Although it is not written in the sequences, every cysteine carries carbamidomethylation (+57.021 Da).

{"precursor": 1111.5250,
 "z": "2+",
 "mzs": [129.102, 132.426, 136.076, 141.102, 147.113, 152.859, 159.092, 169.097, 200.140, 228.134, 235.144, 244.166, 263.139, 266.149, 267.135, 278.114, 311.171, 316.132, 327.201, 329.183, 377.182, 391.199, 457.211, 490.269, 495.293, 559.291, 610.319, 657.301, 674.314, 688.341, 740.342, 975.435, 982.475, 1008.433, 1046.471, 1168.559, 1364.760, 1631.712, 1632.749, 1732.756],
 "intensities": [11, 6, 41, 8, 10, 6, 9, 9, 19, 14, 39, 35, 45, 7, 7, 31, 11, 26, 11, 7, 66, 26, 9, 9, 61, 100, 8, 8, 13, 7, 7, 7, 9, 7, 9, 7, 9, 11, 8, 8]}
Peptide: VYNLTGGVDAWASDVDPAM(ox)PK - 99%
Modifications: oxidation on M19 | Cleavages seen: 11 of 20 | Protein: Sulfurtransferase (pspE2, Q0K7R7) | Taxon: Cupriavidus necator | Observed mass: 2221.035 Da
Ion assignments: y1-H2O (129.102), immonium Y (136.076), int(PA-CO) (141.102), y1 (147.113), immonium W (159.092), int(PA) (169.097), int(NL-CO) (200.140), int(NL) (228.134), a2 (235.144), y2 (244.166), b2 (263.139), int(YN) (278.114), int(NLT-H2O) (311.171), int(PAM(ox)) (316.132), y3-CH4SO (327.201), int(NLT) (329.183), b3 (377.182), y3 (391.199), b4 (490.269), y5-CH4SO (495.293), y5 (559.291), y6-CH4SO (610.319), y6-NH3 (657.301), y6 (674.314), b7-NH3 (688.341), y9 (975.435), y10-CH4SO (982.475), y10 (1046.471), y11-CH4SO (1168.559), y16 (1631.712), y17 (1732.756)

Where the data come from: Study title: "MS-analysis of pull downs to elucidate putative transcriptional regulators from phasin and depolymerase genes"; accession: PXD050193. Sample origin: Cupriavidus necator H16. The digestion used trypsin. Spectra from Q Exactive HF. Fragment m/z values are singly charged equivalents where a charge could be assigned, and as recorded otherwise.